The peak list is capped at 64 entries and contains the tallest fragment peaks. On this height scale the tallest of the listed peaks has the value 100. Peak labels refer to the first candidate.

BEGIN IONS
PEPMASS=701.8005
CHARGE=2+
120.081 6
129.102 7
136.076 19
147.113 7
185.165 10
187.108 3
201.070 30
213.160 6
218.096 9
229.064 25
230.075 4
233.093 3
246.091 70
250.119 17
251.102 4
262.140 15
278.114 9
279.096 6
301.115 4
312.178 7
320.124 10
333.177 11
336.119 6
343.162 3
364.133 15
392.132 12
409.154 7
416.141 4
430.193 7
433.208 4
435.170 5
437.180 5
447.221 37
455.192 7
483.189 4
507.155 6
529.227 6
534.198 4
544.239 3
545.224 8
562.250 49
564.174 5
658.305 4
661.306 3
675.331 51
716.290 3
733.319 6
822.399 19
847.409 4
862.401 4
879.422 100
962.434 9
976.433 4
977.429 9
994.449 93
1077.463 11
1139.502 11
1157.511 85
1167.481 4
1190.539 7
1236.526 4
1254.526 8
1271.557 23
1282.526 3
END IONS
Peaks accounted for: 147.11 [y1], 262.14 [y2], 333.18 [y3], 447.22 [y4], 562.25 [y5], 675.33 [y6], 822.40 [y7], 879.42 [y8], 994.45 [y9], 1157.51 [y10], 1271.56 [y11], 246.09 [b2], 409.15 [b3], 129.10 [y1-H2O], 430.19 [y4-NH3], 544.24 [y5-H2O], 545.22 [y5-NH3], 658.31 [y6-NH3], 862.40 [y8-NH3], 976.43 [y9-H2O], 977.43 [y9-NH3], 1139.50 [y10-H2O], 1254.53 [y11-NH3], 229.06 [b2-NH3], 392.13 [b3-NH3], 507.16 [b4-NH3], 564.17 [b5-NH3], 218.10 [a2], 230.08 [DN internal], 250.12 [NY-CO internal], 251.10 [YD-CO internal], 278.11 [NY internal], 279.10 [YD internal], 301.12 [DNA internal], 320.12 [DGF internal], 336.12 [YDG internal], 343.16 [IDN internal], 416.14 [DNAD internal], 433.21 [DGFI internal], 483.19 [YDGF internal], 120.08 [immonium F], 136.08 [immonium Y]
First choice: MNYDGFIDNADK
Match confidence: almost certain, 99%
Calculated mass: 1401.5871 Da; Mass error: -0.5 ppm; Bonds covered: 11 of 11; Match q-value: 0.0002; From protein: Large ribosomal subunit protein bL20m (LOC113502484, A0A7E5WGN9); Residues: 124-135; Protein's organism: Trichoplusia ni

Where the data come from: Organisms in this study: Spodoptera frugiperda and Trichoplusia ni. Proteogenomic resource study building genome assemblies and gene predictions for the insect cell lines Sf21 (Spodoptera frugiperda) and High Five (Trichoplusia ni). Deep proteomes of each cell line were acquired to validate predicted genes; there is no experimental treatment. Experimental condition: strain: High Five; material: cells; extract: tryptic peptides, high pH reversed-phase prefractionated; method: MaxQuant Andromeda peak list, HCD FTMS. For digestion, trypsin was used. Fragments with a clear isotope pattern were recalculated as singly charged ions.